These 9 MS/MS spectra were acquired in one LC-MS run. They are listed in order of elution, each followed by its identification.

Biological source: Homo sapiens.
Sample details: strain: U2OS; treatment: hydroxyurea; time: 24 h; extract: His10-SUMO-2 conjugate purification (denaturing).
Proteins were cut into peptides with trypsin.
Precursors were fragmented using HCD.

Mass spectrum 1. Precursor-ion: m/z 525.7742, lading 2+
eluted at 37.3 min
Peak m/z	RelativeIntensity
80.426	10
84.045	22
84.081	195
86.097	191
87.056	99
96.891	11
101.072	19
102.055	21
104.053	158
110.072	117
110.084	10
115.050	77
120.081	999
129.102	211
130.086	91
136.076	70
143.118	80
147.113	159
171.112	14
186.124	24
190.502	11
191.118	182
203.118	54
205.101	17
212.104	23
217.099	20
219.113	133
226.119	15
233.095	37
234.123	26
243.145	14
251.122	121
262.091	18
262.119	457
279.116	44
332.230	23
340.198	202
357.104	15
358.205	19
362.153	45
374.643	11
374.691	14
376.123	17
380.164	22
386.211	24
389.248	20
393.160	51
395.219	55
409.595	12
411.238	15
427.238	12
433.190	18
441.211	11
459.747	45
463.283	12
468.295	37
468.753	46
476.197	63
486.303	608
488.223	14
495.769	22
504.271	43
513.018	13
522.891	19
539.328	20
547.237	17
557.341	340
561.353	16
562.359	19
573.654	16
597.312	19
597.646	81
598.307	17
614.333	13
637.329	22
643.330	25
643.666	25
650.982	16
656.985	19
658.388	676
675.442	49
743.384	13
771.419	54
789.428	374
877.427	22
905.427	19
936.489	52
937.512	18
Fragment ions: 147.113 = y1 +K, 332.230 = y3 +GK, 389.248 = y4 +G, 486.303 = y5 +P, 557.341 = y6 +A, 658.388 = y7 +T, 789.428 = y8 +M, 395.219 = y8²⁺, 468.753 = y9²⁺ +F, 115.050 = b1 +(carb)-A, 262.119 = b2 +F, 393.160 = b3 +M, 129.102 = y1-H2O, 130.086 = y1-NH3, 771.419 = y8-H2O, 386.211 = y8-H2O²⁺, 459.747 = y9-H2O²⁺, 476.197 = b4-H2O, 547.237 = b5-H2O, 87.056 = a1, 234.123 = a2, 186.124 = internal-GK, 205.101 = internal-MT-CO, 212.104 = internal-PGG, 226.119 = internal-APG, 233.095 = internal-MT, 243.145 = internal-GGK, 251.122 = internal-FM-CO, 279.116 = internal-FM, 340.198 = internal-PGGK, 362.153 = internal-FMT-H2O, 380.164 = internal-FMT, 84.081 = imm. K-NH3, 104.053 = imm. M, 120.081 = imm. F
Best match: (carb)-AFMTAPGGKK
Assignment confidence: 99%
Bonds covered: 8 of 9; Protein's organism: Homo sapiens

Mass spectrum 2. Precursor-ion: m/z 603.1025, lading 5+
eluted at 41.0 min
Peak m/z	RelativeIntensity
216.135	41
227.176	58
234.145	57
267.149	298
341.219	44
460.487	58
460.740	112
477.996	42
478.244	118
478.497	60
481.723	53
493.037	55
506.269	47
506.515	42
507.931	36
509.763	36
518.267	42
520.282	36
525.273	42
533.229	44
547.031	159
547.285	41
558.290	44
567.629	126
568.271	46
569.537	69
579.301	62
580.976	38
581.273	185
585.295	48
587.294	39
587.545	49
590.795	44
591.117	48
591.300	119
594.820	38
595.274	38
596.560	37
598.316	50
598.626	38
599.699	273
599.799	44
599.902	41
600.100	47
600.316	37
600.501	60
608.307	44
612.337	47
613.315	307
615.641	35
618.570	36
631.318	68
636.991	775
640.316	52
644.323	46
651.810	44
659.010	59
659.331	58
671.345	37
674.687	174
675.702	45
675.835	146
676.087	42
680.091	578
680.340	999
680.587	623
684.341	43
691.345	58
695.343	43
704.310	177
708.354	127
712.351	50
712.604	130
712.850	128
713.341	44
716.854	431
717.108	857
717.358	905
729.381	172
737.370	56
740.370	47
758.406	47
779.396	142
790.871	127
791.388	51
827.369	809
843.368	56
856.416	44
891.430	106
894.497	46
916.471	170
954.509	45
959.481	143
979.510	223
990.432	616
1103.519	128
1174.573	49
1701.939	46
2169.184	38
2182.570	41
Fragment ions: 234.145 = y2 +SK, 640.316 = y5 +FVC(cam), 737.370 = y6 +P, 590.795 = y10²⁺, 659.331 = y11²⁺ +H, 567.629 = y14³⁺ +QRV, 613.315 = y15³⁺ +H, 636.991 = y16³⁺ +A, 674.687 = y17³⁺ +I, 712.351 = b6, 827.369 = b7 +D, 990.432 = b8 +Y, 1103.519 = b9 +I, 1174.573 = b10 +A, 916.471 = b15²⁺, 791.388 = b20³⁺, 216.135 = y2-H2O, 267.149 = a2, 599.699 = parent-NH3⁵⁺, 478.244 = internal-FSRS, 599.902 = parent-NH3⁵⁺+i, 600.100 = parent-NH3⁵⁺+2i
Best match: FFSRSSDYIAHQRVHTGERPFVC(cam)SK
Assignment confidence: 90%
Bonds covered: 11 of 24; Protein's organism: Homo sapiens

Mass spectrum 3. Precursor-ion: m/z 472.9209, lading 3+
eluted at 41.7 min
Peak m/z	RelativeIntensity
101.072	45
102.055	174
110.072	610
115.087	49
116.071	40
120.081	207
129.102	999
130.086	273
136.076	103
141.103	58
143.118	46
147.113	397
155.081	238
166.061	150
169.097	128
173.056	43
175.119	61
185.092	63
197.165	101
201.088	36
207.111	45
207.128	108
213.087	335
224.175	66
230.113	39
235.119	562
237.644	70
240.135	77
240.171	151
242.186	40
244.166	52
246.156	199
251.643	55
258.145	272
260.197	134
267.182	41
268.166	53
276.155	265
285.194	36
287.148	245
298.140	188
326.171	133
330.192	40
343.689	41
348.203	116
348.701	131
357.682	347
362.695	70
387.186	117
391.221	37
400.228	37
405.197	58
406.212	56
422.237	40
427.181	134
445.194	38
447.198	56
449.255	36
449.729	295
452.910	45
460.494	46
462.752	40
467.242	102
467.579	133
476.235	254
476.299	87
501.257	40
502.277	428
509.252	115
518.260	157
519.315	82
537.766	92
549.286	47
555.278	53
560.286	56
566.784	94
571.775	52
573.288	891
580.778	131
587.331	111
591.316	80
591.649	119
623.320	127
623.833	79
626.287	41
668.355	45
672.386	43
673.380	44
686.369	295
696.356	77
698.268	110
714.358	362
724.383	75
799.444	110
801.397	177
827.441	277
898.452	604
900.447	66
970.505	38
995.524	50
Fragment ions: 147.113 = y1 +K, 276.155 = y2 +E, 405.197 = y3 +E, 476.235 = y4 +A, 573.288 = y5 +P, 287.148 = y5²⁺, 686.369 = y6 +L, 343.689 = y6²⁺, 801.397 = y7 +D, 898.452 = y8 +P, 449.729 = y8²⁺, 518.260 = y9²⁺ +H, 566.784 = y10²⁺ +P, 285.194 = b2 +(carb)-KL, 129.102 = y1-H2O, 130.086 = y1-NH3, 258.145 = y2-H2O, 387.186 = y3-H2O, 555.278 = y5-H2O, 668.355 = y6-H2O, 509.252 = y9-H2O²⁺, 267.182 = b2-H2O, 268.166 = b2-NH3, 502.277 = b4-NH3, 251.643 = b4-NH3²⁺, 714.358 = b6-NH3, 357.682 = b6-NH3²⁺, 827.441 = b7-NH3, 462.752 = b8-NH3²⁺, 995.524 = b9-NH3, 467.242 = parent-NH3³⁺, 141.103 = internal-PA-CO, 169.097 = internal-PA, 185.092 = internal-PD-CO, 201.088 = internal-AE, 213.087 = internal-PD, 235.119 = internal-PH, 298.140 = internal-PAE, 326.171 = internal-PDL, 348.203 = internal-LPH, 427.181 = internal-PAEE, 447.198 = internal-PHPD, 560.286 = internal-PHPDL, 102.055 = imm. E, 110.072 = imm. H, 467.579 = parent-NH3³⁺+i
Best match: (carb)-KLPHPDLPAEEK
Assignment confidence: 99%
Bonds covered: 10 of 11; Protein's organism: Homo sapiens

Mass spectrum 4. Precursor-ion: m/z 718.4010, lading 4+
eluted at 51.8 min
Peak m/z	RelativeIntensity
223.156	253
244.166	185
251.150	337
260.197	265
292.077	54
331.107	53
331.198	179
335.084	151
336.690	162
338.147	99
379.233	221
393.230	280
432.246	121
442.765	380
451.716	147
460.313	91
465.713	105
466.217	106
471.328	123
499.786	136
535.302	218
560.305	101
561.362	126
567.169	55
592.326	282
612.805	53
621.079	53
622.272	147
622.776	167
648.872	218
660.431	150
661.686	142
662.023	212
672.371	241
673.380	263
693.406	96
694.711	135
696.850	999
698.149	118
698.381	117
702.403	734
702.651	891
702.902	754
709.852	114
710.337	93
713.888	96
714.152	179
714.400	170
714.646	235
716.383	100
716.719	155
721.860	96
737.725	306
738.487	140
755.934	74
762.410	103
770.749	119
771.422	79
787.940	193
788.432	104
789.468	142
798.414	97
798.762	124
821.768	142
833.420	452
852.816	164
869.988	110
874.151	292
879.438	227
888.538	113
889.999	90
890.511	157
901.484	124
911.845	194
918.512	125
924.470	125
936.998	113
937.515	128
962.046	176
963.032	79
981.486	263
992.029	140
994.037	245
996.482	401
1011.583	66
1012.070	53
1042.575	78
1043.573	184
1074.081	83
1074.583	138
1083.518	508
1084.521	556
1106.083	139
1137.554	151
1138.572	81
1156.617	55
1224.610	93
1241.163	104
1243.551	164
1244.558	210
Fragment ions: 260.197 = y2 +LK, 460.313 = y4 +SL, 561.362 = y5 +T, 660.431 = y6 +V, 789.468 = y7 +E, 888.538 = y8 +V, 787.940 = y15²⁺, 994.037 = y19²⁺, 1043.573 = y20²⁺ +V, 874.151 = y24³⁺, 911.845 = y25³⁺ +L, 251.150 = b2 +HL, 672.371 = b5 +QRH, 336.690 = b5²⁺, 393.230 = b6²⁺ +I, 442.765 = b7²⁺ +V, 499.786 = b8²⁺ +N, 592.326 = b10²⁺ +AN, 648.872 = b11²⁺ +L, 889.999 = b16²⁺, 918.512 = b17²⁺ +G, 992.029 = b18²⁺ +M(ox), 661.686 = b18³⁺, 694.711 = b19³⁺ +V, 1106.083 = b20²⁺ +E, 737.725 = b20³⁺, 770.749 = b21³⁺ +V, 1074.583 = y10-H2O, 755.934 = y15-CH4SO²⁺, 223.156 = a2, 702.403 = parent-CH4SO⁴⁺, 714.152 = parent-NH3⁴⁺, 662.023 = b18³⁺+i, 702.651 = parent-CH4SO⁴⁺+i, 702.902 = parent-CH4SO⁴⁺+2i, 714.400 = parent-NH3⁴⁺+i, 714.646 = parent-NH3⁴⁺+2i
Best match: HLQRHIVNANLPRTGAGM(ox)VEVTSLLK
Assignment confidence: 99%
Bonds covered: 16 of 25; Protein's organism: Homo sapiens

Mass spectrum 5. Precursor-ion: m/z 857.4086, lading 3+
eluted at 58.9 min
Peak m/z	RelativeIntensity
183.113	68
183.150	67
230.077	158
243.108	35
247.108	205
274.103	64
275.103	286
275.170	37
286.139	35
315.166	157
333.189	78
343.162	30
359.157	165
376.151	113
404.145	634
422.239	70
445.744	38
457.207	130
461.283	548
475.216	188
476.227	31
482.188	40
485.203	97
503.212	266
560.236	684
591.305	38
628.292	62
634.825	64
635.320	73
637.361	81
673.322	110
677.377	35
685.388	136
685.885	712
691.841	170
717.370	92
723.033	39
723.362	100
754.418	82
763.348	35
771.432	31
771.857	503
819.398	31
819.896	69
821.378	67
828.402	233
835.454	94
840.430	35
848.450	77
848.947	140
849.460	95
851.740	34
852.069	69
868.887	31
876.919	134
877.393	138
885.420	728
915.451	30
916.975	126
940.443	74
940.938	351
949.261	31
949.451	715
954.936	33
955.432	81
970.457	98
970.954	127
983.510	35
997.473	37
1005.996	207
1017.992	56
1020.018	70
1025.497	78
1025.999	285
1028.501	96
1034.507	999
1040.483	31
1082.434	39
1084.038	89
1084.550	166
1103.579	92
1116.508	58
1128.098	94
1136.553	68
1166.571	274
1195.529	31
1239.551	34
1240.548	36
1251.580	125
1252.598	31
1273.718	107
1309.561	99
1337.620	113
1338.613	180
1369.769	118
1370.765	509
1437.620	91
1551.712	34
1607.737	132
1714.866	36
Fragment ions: 461.283 = y4, 445.744 = y8²⁺, 591.305 = y10²⁺ +YQ, 634.825 = y11²⁺ +S, 691.841 = y12²⁺ +N, 771.857 = y13²⁺ +C(cam), 828.402 = y14²⁺ +L, 885.420 = y15²⁺ +N, 949.451 = y16²⁺ +Q, 1005.996 = y17²⁺ +L, 1034.507 = y18²⁺ +G, 1084.038 = y19²⁺ +V, 723.033 = y19³⁺, 275.103 = b2 +(pyro)-QY, 404.145 = b3 +E, 503.212 = b4 +V, 560.236 = b5 +G, 673.322 = b6 +L, 1028.501 = b9 +QNL, 763.348 = y13-NH3²⁺, 819.398 = y14-H2O²⁺, 940.443 = y16-H2O²⁺, 940.938 = y16-NH3²⁺, 997.473 = y17-NH3²⁺, 1025.497 = y18-H2O²⁺, 1025.999 = y18-NH3²⁺, 485.203 = b4-H2O, 247.108 = a2, 376.151 = a3, 475.216 = a4, 851.740 = parent-NH3³⁺, 243.108 = internal-QN, 274.103 = internal-ADS, 286.139 = internal-EVG, 852.069 = parent-NH3³⁺+i
Best match: (pyro)-QYEVGLQNLC(cam)NSYQSRADSRAK
Assignment confidence: 99%
Bonds covered: 13 of 21; Protein's organism: Homo sapiens

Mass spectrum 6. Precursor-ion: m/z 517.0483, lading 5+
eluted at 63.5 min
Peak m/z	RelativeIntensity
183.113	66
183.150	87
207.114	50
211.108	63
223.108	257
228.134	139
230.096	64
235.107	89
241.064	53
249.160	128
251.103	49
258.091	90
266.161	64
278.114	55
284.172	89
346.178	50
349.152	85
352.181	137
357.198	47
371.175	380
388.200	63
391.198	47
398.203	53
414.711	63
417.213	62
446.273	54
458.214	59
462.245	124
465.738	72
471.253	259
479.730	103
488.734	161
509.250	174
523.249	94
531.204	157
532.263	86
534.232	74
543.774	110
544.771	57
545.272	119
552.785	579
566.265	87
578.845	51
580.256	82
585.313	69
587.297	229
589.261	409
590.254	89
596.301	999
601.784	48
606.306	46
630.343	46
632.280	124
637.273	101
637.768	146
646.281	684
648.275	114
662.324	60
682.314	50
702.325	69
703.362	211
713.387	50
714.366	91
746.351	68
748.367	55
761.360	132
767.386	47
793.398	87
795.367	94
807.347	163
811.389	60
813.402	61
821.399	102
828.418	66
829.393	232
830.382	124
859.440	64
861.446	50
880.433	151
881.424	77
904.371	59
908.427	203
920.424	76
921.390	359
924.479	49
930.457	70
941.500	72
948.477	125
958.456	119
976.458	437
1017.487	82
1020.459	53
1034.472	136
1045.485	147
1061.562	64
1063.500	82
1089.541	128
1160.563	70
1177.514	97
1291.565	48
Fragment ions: 284.172 = y2 +HK, 713.387 = y5 +RC(cam)L, 357.198 = y5²⁺, 828.418 = y6 +D, 414.711 = y6²⁺, 941.500 = y7 +L, 471.253 = y7²⁺, 552.785 = y8²⁺ +Y, 596.301 = y9²⁺ +S, 258.091 = b2 +C(cam)P, 371.175 = b3 +I, 531.204 = b4 +C(cam), 458.214 = b7²⁺ +LDR, 1177.514 = b9 +FD, 589.261 = b9²⁺, 1291.565 = b10 +N, 646.281 = b10²⁺, 266.161 = y2-H2O, 811.389 = y6-NH3, 924.479 = y7-NH3, 462.245 = y7-H2O²⁺, 543.774 = y8-H2O²⁺, 587.297 = y9-H2O²⁺, 580.256 = b9-H2O²⁺, 637.273 = b10-H2O²⁺, 637.768 = b10-NH3²⁺, 230.096 = a2, 223.108 = internal-SY-CO, 251.103 = internal-SY, 534.232 = internal-DRFD
Best match: C(cam)PIC(cam)LDRFDNVSYLDRC(cam)LHK
Assignment confidence: 99%
Bonds covered: 12 of 19; Protein's organism: Homo sapiens

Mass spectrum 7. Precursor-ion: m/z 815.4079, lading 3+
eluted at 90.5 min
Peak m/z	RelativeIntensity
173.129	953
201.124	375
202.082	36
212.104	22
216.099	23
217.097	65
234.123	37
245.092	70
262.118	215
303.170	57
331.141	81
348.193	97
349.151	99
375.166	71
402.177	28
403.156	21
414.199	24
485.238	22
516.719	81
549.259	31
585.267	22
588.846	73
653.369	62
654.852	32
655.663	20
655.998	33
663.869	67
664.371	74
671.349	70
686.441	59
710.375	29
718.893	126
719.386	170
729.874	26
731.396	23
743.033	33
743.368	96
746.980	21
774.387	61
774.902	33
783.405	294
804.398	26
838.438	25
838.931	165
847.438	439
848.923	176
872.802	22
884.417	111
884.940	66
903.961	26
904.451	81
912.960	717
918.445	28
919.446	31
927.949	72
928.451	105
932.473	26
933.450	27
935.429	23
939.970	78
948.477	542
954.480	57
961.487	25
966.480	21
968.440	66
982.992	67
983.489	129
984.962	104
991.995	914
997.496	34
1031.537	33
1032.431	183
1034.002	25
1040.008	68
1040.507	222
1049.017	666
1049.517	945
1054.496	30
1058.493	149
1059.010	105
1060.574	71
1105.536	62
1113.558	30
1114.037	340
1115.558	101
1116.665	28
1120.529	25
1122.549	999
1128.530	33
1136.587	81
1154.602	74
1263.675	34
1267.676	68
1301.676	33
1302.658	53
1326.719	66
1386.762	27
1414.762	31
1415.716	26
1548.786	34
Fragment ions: 686.441 = y5, 588.846 = y9²⁺, 653.369 = y10²⁺ +E, 718.893 = y11²⁺ +M, 783.405 = y12²⁺ +E, 847.438 = y13²⁺ +Q, 912.960 = y14²⁺ +M, 948.477 = y15²⁺ +A, 991.995 = y16²⁺ +S, 1049.017 = y17²⁺ +N, 1122.549 = y18²⁺ +F, 201.124 = b2 +SI, 348.193 = b3 +F, 710.375 = y11-NH3²⁺, 1548.786 = y12-NH3, 774.902 = y12-NH3²⁺, 838.438 = y13-H2O²⁺, 838.931 = y13-NH3²⁺, 903.961 = y14-H2O²⁺, 904.451 = y14-NH3²⁺, 939.970 = y15-NH3²⁺, 982.992 = y16-H2O²⁺, 983.489 = y16-NH3²⁺, 1040.008 = y17-H2O²⁺, 1040.507 = y17-NH3²⁺, 1114.037 = y18-NH3²⁺, 173.129 = a2, 202.082 = internal-NS, 234.123 = internal-FN-CO, 262.118 = internal-FN, 331.141 = internal-AMQ, 349.151 = internal-FNS, 1049.517 = y17²⁺+i
Best match: SIFNSAMQEMEVYVENIRRK
Assignment confidence: 99%
Bonds covered: 11 of 19; Protein's organism: Homo sapiens

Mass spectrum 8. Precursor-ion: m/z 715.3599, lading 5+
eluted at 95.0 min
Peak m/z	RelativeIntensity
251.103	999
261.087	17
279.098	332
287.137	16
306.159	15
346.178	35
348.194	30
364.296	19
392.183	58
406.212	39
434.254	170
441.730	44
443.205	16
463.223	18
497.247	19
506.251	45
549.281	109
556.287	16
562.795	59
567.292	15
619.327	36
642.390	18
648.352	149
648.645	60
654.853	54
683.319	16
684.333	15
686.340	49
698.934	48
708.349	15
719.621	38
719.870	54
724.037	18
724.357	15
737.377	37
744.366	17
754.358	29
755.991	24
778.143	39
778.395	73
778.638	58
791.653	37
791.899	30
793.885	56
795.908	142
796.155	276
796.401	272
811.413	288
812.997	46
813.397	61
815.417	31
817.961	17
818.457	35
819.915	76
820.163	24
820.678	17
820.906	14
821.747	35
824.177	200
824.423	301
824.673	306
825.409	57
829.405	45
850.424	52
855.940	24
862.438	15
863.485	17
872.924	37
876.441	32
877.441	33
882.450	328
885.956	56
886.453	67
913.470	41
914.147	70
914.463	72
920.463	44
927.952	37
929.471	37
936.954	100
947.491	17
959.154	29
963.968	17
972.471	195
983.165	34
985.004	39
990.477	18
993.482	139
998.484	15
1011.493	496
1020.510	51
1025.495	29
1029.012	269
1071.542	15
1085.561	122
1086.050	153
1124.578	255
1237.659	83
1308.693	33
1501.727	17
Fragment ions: 434.254 = y3 +MRK, 549.281 = y4 +D, 648.352 = y5 +V, 811.413 = y6 +Y, 406.212 = y6²⁺, 882.450 = y7 +A, 441.730 = y7²⁺, 1011.493 = y8 +E, 506.251 = y8²⁺, 1124.578 = y9 +I, 562.795 = y9²⁺, 1237.659 = y10 +L, 1308.693 = y11 +A, 654.853 = y11²⁺, 862.438 = y15²⁺, 913.470 = y24³⁺, 959.154 = y25³⁺ +H, 279.098 = b2 +DY, 392.183 = b3 +I, 463.223 = b4 +A, 993.482 = y8-H2O, 497.247 = y8-H2O²⁺, 261.087 = b2-H2O, 1501.727 = b13-H2O, 251.103 = a2, 287.137 = internal-ASQ, 346.178 = internal-TIM, 348.194 = internal-YIA, 443.205 = internal-AYAH
Best match: DYIAYAHSTIMPRLSEEASQALIEAYVDMRK picked at isotope +1
Assignment confidence: 90%
Bonds covered: 15 of 30; Protein's organism: Homo sapiens

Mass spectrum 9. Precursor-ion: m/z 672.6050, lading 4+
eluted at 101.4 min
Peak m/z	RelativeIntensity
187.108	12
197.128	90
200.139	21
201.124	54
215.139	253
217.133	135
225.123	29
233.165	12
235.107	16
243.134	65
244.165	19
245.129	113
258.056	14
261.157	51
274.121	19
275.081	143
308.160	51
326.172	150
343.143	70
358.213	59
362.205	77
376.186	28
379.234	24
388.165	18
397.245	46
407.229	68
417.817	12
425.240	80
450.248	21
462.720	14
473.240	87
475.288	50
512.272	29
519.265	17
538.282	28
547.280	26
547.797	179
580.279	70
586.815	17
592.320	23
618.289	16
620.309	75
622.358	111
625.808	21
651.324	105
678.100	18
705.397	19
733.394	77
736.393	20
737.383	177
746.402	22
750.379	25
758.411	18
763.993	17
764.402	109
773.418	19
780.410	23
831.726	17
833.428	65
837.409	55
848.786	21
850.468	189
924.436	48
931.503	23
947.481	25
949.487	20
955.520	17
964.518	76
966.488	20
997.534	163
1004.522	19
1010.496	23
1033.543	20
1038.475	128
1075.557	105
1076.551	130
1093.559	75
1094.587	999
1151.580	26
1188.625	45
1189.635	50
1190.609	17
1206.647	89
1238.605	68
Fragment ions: 261.157 = y2 +NK, 362.205 = y3 +T, 475.288 = y4 +L, 622.358 = y5 +F, 737.383 = y6 +D, 850.468 = y7 +L, 997.534 = y8 +F, 1094.587 = y9 +P, 547.797 = y9²⁺, 833.428 = y14²⁺, 243.134 = b2 +EI, 1093.559 = b10, 547.280 = b10²⁺, 1206.647 = b11 +I, 225.123 = b2-H2O, 326.172 = b3-H2O, 425.240 = b4-H2O, 512.272 = b5-H2O, 1004.522 = b9-H2O, 1075.557 = b10-H2O, 538.282 = b10-H2O²⁺, 1188.625 = b11-H2O, 215.139 = a2, 187.108 = internal-VS, 201.124 = internal-TV, 217.133 = internal-PF-CO, 245.129 = internal-PF, 274.121 = internal-IC(cam), 275.081 = internal-C(cam)N, 358.213 = internal-IPF, 376.186 = internal-FLD, 388.165 = internal-IC(cam)N, 450.248 = internal-IHQA, 473.240 = internal-PFLD, 620.309 = internal-PFLDF, 733.394 = internal-PFLDFL, 1189.635 = b11-H2O+i
Best match: EITVSNIHQAIC(cam)NIPFLDFLTNK
Assignment confidence: 99%
Bonds covered: 12 of 22; Protein's organism: Homo sapiens